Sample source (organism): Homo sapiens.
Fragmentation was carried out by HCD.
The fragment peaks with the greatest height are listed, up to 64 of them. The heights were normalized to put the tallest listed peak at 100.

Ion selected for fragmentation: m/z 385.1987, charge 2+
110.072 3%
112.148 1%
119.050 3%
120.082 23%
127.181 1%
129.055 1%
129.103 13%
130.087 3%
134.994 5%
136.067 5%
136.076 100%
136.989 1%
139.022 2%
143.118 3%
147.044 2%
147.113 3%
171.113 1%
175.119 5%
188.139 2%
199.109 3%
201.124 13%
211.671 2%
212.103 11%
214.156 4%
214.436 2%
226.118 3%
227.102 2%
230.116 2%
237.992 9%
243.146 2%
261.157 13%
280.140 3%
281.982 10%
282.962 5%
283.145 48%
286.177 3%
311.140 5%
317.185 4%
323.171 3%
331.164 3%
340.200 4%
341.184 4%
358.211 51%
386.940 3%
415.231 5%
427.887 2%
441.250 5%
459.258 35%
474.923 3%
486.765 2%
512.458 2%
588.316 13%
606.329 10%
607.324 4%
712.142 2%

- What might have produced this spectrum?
  YFTPNK (0.99)

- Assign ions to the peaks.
  136.076 = imm. Y, 358.211 = y3, 283.145 = a2, 459.258 = y4, 120.082 = imm. F, 129.103 = y1-H2O, 588.316 = y5-H2O, 261.157 = y2, 212.103 = PN internal, 606.329 = y5, 311.140 = b2, 441.250 = y4-H2O, 340.200 = y3-H2O, 341.184 = y3-NH3, 147.113 = y1, 199.109 = TP internal, 130.087 = y1-NH3, 243.146 = y2-H2O, 171.113 = TP-CO internal

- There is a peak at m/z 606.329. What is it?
  m/z 606.329 is assigned as y5, that is, the last 5 residues (FTPNK), charge 1+.

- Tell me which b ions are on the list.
  b2.

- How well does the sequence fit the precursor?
  We calculate m/z 385.1976, so the error is +2.9 ppm.

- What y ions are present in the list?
  y1, y2, y3, y4 and y5.